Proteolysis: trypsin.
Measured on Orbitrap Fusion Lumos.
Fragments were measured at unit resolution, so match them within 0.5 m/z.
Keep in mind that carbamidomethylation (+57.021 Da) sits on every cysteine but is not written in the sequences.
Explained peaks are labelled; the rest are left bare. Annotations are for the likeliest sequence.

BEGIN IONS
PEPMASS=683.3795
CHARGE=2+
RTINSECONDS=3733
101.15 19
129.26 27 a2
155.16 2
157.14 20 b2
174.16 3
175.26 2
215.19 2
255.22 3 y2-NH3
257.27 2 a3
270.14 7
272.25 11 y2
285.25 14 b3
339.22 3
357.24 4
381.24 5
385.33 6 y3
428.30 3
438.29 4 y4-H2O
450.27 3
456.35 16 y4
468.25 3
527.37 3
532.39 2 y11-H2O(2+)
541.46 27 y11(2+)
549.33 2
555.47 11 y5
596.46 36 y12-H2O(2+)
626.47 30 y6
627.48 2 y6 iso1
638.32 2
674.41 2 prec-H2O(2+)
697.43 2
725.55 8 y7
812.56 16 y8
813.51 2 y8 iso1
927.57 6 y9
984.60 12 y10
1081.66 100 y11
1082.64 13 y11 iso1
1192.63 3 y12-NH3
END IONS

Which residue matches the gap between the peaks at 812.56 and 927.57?
The difference is 115.01, which corresponds to aspartate (D), residue mass 115.03.

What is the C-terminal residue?
It is arginine (R).

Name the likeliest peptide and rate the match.
GVQPGDSVAVALPR, high

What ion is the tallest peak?
The peak at m/z 1081.66 is assigned to y11, which represents the last 11 residues (PGDSVAVALPR), charge 1+.